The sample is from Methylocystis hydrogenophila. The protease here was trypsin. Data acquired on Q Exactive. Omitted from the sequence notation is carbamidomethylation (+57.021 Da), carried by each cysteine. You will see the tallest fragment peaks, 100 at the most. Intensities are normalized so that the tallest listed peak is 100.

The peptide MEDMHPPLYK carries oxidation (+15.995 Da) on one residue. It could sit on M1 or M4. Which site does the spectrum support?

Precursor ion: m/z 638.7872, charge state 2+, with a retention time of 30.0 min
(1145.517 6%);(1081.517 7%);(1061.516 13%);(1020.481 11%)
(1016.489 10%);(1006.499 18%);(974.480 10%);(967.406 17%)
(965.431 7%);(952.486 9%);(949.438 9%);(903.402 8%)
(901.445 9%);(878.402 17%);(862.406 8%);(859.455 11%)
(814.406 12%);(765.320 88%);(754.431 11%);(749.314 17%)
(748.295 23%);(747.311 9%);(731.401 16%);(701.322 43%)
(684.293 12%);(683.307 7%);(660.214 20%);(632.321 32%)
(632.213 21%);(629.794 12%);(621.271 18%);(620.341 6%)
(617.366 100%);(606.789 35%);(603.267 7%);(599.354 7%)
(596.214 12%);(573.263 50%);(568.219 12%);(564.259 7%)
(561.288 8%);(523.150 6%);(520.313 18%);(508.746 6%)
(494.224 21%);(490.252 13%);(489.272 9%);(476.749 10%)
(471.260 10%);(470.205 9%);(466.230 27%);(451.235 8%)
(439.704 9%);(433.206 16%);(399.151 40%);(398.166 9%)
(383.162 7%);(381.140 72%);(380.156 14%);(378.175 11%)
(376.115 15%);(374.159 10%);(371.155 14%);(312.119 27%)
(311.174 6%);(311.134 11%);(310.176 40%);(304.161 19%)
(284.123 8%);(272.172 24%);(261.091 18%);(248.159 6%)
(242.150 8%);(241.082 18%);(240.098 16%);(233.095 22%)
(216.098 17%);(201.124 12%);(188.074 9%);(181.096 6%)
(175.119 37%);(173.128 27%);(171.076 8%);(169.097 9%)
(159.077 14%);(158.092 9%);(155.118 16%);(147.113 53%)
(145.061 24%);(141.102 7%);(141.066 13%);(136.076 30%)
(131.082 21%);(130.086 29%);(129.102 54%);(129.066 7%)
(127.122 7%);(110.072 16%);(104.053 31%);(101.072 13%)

The answer is M4, corresponding to MEDM(ox)HPPLYK. With the modification on M4 there is a fit to b2 at 261.091, b3 at 376.115 and y9++ at 573.263; with it on M1 there is not.

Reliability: very strong, 99%
Fragment ions:
m/z 147.113: y1 +K
m/z 310.176: y2 +Y
m/z 520.313: y4 +PL
m/z 617.366: y5 +P
m/z 754.431: y6 +H
m/z 901.445: y7 +M(ox)
m/z 451.235: y7++
m/z 1016.489: y8 +D
m/z 508.746: y8++
m/z 1145.517: y9 +E
m/z 573.263: y9++
m/z 261.091: b2 +ME
m/z 376.115: b3 +D
m/z 523.150: b4 +M(ox)
m/z 660.214: b5 +H
m/z 967.406: b8 +PPL
m/z 129.102: y1-H2O
m/z 130.086: y1-NH3
m/z 952.486: y8-CH4SO
m/z 476.749: y8-CH4SO++
m/z 564.259: y9-H2O++
m/z 596.214: b5-CH4SO
m/z 903.402: b8-CH4SO
m/z 233.095: a2
m/z 632.213: a5
m/z 606.789: precursor-CH4SO++
m/z 629.794: precursor-H2O++
m/z 471.260: int(PPLY)
m/z 104.053: Imm-M
m/z 110.072: Imm-H
m/z 136.076: Imm-Y
Probable second peptide in the scan: QQASIQGMEER/2 at m/z 638.80, with y1 175.119, y2 304.161, y3 433.206, y7 862.406, y8 949.438, y9 1020.481